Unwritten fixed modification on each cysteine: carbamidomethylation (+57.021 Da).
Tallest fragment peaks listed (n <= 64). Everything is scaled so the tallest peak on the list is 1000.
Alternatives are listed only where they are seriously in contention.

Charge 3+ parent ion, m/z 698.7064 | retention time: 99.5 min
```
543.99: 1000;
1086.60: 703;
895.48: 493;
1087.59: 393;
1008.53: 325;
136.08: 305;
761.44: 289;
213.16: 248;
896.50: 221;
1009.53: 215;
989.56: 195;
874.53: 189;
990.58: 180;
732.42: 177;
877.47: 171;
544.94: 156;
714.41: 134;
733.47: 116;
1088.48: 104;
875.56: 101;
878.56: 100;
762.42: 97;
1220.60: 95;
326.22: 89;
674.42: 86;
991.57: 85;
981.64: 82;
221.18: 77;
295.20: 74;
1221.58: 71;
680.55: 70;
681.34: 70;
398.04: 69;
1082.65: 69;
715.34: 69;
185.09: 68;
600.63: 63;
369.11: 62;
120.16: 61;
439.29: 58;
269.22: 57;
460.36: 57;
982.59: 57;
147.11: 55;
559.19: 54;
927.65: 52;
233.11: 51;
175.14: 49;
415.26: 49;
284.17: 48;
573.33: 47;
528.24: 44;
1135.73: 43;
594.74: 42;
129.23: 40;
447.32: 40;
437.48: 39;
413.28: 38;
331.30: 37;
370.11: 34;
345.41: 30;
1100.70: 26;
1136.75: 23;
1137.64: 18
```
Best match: [Delta:H(2)C(2)]-KFETLSYLPDLSDVELAK - 0.80 / anything else - 0.20
Peak labels: 120.16 (imm. F); 136.08 (imm. Y); 147.11 (y1); 284.17 (b2-H2O); 331.30 (y3); 413.28 (b3-H2O); 460.36 (y4); 543.99 (y10^2+); 600.63 (y11^2+); 674.42 (y6); 714.41 (b6-H2O); 732.42 (b6); 761.44 (y7); 762.42 (y7 13C); 874.53 (y8); 875.56 (y8 13C); 877.47 (b7-H2O); 878.56 (b7-H2O 13C); 895.48 (b7); 896.50 (b7 13C); 989.56 (y9); 1008.53 (b8); 1009.53 (b8 13C); 1086.60 (y10); 1087.59 (y10 13C); 1220.60 (b10); 1221.58 (b10 13C)

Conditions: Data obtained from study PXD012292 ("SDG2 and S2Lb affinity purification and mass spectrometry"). Taxonomy: Arabidopsis thaliana. The sample: material: seedlings; time: 10 days old. The digestion used trypsin. What were the spectra measured on? Orbitrap Fusion. The fragment scans are low resolution (about ±0.5 m/z).